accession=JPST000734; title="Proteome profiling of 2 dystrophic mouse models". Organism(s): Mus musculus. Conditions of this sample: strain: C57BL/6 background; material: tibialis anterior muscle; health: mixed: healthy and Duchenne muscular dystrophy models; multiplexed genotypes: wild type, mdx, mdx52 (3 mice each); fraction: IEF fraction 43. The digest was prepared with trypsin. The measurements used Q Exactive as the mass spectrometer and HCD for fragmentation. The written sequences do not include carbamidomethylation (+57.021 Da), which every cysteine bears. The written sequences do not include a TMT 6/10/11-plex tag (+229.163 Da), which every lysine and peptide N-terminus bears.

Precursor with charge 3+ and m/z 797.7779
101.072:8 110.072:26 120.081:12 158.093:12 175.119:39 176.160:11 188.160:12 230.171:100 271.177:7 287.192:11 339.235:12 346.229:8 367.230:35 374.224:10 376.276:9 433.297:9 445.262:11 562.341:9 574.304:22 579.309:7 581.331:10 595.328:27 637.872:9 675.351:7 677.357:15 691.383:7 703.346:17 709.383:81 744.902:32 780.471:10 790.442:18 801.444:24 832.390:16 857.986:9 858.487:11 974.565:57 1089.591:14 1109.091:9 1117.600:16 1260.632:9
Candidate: GSAEEEKIDAILSSSQIR, near certain, 99%
Molecular formula: C96[13C]8H177N25[15N]2O36
Calculated monoisotopic mass: 2390.3059 Da
Share of listed intensity explained: 74%
Bond coverage: 13 of 17
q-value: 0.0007
Source protein: Spermatogenesis-defective protein 39 homolog (Vipas39, Q8BGQ1)
Taxon: Mus musculus
Observed mass: 2390.312 Da
Annotation: immonium Q at 101.072 | y1-17 at 158.093 | y1 at 175.119 | whole tag at 230.171 | y2-17 at 271.177 | b1 at 287.192 | a2 at 346.229 | b2 at 374.224 | b3 at 445.262 | b4 at 574.304 | b7^2 at 595.328 | a5 at 675.351 | y6 at 677.357 | b5 at 703.346 | b9^2 at 709.383 | b10^2 at 744.902 | y12^2 at 780.471 | y7 at 790.442 | b11^2 at 801.444 | b6 at 832.390 | b12^2 at 857.986 | b12^2+i at 858.487 | y9 at 974.565 | y10 at 1089.591